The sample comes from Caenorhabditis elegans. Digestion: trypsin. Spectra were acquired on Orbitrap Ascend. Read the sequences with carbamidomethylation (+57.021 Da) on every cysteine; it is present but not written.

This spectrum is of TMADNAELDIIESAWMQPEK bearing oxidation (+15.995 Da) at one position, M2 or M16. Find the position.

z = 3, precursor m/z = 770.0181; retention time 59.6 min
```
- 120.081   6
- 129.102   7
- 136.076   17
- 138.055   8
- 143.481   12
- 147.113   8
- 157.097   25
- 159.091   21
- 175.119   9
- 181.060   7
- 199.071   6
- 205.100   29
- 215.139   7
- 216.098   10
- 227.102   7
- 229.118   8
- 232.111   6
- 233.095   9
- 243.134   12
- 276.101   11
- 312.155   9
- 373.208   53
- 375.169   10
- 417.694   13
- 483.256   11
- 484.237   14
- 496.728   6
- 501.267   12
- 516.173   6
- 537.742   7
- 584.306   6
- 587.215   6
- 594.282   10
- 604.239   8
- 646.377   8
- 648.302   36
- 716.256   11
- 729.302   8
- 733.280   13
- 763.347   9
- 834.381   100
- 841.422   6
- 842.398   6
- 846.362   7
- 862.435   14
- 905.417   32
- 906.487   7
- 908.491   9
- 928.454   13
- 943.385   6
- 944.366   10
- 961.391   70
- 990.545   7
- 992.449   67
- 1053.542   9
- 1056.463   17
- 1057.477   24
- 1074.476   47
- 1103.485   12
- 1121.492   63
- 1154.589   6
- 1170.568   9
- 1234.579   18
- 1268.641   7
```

Position of the modification: M16. Written out: TMADNAELDIIESAWM(ox)QPEK. Putting the modification on M16 matches y6 at 834.381, b9 at 961.391 and y8 at 992.449; putting it on M2 does not.

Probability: 0.99
Peak assignments: 147.113 y1 | 373.208 y3 | 501.267 y4 | 648.302 y5 | 834.381 y6 | 417.694 y6^2 | 905.417 y7 | 992.449 y8 | 496.728 y8^2 | 1121.492 y9 | 1234.579 y10 | 233.095 b2 | 604.239 b6 | 733.280 b7 | 846.362 b8 | 961.391 b9 | 1074.476 b10 | 129.102 y1-H2O | 483.256 y4-H2O | 484.237 y4-NH3 | 584.306 y5-CH4SO | 841.422 y7-CH4SO | 928.454 y8-CH4SO | 1103.485 y9-H2O | 516.173 b5-NH3 | 587.215 b6-NH3 | 716.256 b7-NH3 | 943.385 b9-H2O | 944.366 b9-NH3 | 1056.463 b10-H2O | 205.100 a2 | 215.139 internal EL-CO | 227.102 internal PE | 229.118 internal LD | 243.134 internal EL | 276.101 internal M(ox)Q | 159.091 immonium W